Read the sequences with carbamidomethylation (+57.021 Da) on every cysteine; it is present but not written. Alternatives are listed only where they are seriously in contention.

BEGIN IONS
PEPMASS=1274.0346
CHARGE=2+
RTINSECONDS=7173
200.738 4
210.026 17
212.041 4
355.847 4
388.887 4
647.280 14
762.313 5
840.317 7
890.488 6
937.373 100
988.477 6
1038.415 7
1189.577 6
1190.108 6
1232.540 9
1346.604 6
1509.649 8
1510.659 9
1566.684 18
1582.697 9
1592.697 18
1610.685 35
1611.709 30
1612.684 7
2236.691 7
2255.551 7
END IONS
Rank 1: RDPYDDLLEDNYTPPSSSSSSSD, 90%
PTMs: none; Calculated monoisotopic mass: 2546.0569 Da; Precursor error: -0.9 ppm; Intensity explained: 66%; Bonds covered: 8 of 22; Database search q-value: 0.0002; From protein: (thale cress) hypothetical protein (AXX17_At1g61270, A0A178W1I8); Protein's organism: Arabidopsis thaliana; Order not fixed by the main ion series: R1-D5, E9-D10, P15-D23
Ion assignments: 647.280 is b5 | 762.313 is b6 | 840.317 is y9 | 937.373 is y10 | 988.477 is b8 | 1038.415 is y11 | 1232.540 is b10 | 1346.604 is b11 | 1509.649 is b12 | 1510.659 is b12+i | 1582.697 is a13 | 1592.697 is b13-H2O | 1610.685 is b13

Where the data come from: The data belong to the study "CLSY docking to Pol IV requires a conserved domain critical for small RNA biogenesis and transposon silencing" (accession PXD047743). Biological source: Arabidopsis thaliana. Sample conditions: material: flowers, immunoprecipitated. The enzyme used for digestion was trypsin. MS used: Q Exactive.